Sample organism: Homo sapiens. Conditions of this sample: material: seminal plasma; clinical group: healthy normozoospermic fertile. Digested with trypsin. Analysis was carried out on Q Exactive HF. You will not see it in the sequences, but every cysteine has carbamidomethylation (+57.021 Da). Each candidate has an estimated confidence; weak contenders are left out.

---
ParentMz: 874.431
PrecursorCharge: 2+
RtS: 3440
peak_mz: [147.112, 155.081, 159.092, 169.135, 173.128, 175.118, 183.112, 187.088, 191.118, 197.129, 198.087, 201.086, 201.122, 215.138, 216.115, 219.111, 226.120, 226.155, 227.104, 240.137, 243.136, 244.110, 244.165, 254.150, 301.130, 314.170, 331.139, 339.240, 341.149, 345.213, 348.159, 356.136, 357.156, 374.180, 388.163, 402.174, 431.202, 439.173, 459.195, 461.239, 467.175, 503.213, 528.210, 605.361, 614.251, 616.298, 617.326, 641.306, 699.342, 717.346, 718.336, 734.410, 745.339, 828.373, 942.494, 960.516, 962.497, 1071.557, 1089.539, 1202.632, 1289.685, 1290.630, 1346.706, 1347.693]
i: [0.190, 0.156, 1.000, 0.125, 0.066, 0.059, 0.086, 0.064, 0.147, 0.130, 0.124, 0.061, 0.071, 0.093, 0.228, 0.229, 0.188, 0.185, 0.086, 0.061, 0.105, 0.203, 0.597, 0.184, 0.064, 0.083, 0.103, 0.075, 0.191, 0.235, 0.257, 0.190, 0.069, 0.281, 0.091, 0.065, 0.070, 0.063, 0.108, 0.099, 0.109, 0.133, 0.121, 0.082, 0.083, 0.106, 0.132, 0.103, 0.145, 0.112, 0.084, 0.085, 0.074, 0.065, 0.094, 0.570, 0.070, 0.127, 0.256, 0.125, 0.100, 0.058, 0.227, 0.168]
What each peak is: [(147.112, "y1"), (244.165, "y2"), (345.213, "y3"), (605.361, "y5"), (734.410, "y6"), (960.516, "y8"), (1089.539, "y9"), (1202.632, "y10"), (1289.685, "y11"), (1346.706, "y12"), (402.174, "b4"), (459.195, "b5"), (226.155, "y2-H2O"), (942.494, "y8-H2O"), (198.087, "b3-H2O"), (528.210, "b6-H2O"), (641.306, "b7-H2O"), (374.180, "a4"), (431.202, "a5"), (173.128, "int SI-CO"), (183.112, "int SI-H2O"), (197.129, "int LT-H2O"), (201.122, "int SI"), (215.138, "int LT"), (216.115, "int GW-CO"), (227.104, "int EP"), (243.136, "int IE"), (244.110, "int GW"), (301.130, "int GWG"), (331.139, "int SGW"), (388.163, "int SGWG"), (503.213, "int PEEF"), (616.298, "int PEEFL"), (717.346, "int PEEFLT"), (159.092, "W immonium")]
Shortlist:
1. ASGWGSIEPEEFLTPK (99%)
Formula: C80H118N18O26 | Intensity explained: 65% | Bonds covered: 10 of 15 | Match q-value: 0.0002 | Protein match: Prostate-specific antigen (KLK3, P07288) | Position in protein: 154-169 | Neutral mass: 1746.847 Da | Residues whose order the peaks leave open: A1-W4, P9-E10, F12-L13